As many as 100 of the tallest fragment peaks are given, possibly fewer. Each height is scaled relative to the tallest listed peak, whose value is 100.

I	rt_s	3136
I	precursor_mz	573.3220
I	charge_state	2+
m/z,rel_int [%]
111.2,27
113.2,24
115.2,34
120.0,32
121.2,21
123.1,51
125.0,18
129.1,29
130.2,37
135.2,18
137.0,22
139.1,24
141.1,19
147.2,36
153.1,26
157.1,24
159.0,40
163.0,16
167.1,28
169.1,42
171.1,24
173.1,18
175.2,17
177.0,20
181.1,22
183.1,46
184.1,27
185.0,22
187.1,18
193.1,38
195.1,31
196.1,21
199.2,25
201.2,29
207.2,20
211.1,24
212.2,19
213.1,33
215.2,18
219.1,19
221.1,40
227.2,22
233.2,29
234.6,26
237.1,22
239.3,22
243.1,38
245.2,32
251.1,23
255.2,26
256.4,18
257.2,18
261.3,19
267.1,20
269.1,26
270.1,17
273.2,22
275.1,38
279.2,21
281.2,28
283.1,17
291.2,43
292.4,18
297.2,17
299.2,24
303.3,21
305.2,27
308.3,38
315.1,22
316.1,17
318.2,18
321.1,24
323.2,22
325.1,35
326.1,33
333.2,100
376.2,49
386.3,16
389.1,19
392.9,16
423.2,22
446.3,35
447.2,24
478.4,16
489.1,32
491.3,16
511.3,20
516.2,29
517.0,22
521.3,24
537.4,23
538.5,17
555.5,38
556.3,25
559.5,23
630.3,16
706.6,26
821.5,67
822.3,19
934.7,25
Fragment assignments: 333.2 = y2; 821.5 = y6; 159.0 = imm(W); 147.2 = y1; 446.3 = y3; 325.1 = b3; 120.0 = imm(F); 195.1 = b2-NH3; 129.1 = y1-H2O; 706.6 = y5; 934.7 = y7; 559.5 = y4; 423.2 = b4-NH3; 822.3 = y6 isotope; 297.2 = a3
Candidates, best first: {"NPLDFILWK": "99%"}
PTMs: none
Formula: C57H84N12O13
Theoretical neutral mass: 1144.6281 Da
Error: +1.2 ppm
Bonds covered: 7 of 8
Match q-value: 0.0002
Residues the ladder does not order: N1-P2

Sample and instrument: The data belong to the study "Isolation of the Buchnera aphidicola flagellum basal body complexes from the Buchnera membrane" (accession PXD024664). Species: Buchnera aphidicola str. APS (Acyrthosiphon pisum). Experimental condition: strain: APS (symbiont of Acyrthosiphon pisum); material: Buchnera cells isolated from pea aphids; host: Acyrthosiphon pisum line LSR1, 4th instar. Digested with trypsin. Source instrument: Orbitrap Fusion. Fragment m/z values are accurate only to about 0.5.